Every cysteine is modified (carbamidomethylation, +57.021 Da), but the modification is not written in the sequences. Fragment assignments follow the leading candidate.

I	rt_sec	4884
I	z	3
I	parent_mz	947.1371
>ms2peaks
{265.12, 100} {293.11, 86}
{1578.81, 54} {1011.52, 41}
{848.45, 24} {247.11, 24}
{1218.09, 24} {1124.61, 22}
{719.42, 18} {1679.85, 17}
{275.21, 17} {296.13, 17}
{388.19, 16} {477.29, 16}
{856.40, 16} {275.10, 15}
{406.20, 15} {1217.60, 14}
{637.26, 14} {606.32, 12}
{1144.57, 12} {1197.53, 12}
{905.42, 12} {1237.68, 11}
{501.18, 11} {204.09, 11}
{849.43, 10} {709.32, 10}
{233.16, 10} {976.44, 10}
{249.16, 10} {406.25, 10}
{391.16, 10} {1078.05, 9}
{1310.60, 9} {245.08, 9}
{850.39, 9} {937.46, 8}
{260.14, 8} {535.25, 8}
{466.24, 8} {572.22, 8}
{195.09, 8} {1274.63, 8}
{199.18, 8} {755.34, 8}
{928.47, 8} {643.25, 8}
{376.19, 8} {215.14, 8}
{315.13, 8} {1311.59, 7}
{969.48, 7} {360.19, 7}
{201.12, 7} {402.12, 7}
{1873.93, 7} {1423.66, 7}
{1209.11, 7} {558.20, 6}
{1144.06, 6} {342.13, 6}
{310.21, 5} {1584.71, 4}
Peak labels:
  275.21 y2 +KK
  406.25 y3 +M
  477.29 y4 +A
  606.32 y5 +E
  719.42 y6 +I
  848.45 y7 +E
  1011.52 y8 +Y
  1124.61 y9 +L
  1237.68 y10 +I
  1578.81 y13 +PED
  1679.85 y14 +T
  1873.93 y16 +GH
  937.46 y16++
  1144.06 y20++
  293.11 b2 +EY
  406.20 b3 +I
  1217.60 b21++
  928.47 y16-H2O++
  1078.05 y19-NH3++
  1209.11 y21-NH3++
  275.10 b2-H2O
  388.19 b3-H2O
  535.25 b4-H2O
  1584.71 b14-H2O
  265.12 a2
  195.09 int GH
  245.08 int ED
  260.14 int MK
  296.13 int GHT
  315.13 int DQA
  342.13 int PED
  376.19 int IFD
  391.16 int FDQ
  1218.09 b21++ iso1
Best candidate: EYIFDQAVGHTPEDILYEIEAMKK
Posterior probability: 0.99
Modifications: none
Formula: C129H195N29O41S
Intensity explained: 69%
Backbone bonds with an ion: 15 of 23
Observed mass: 2838.389 Da

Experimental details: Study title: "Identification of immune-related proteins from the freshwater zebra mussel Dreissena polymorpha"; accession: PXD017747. The sample material stems from Dreissena polymorpha. Enzymatic digestion was performed using trypsin. The experiment used Q Exactive HF as its mass spectrometer.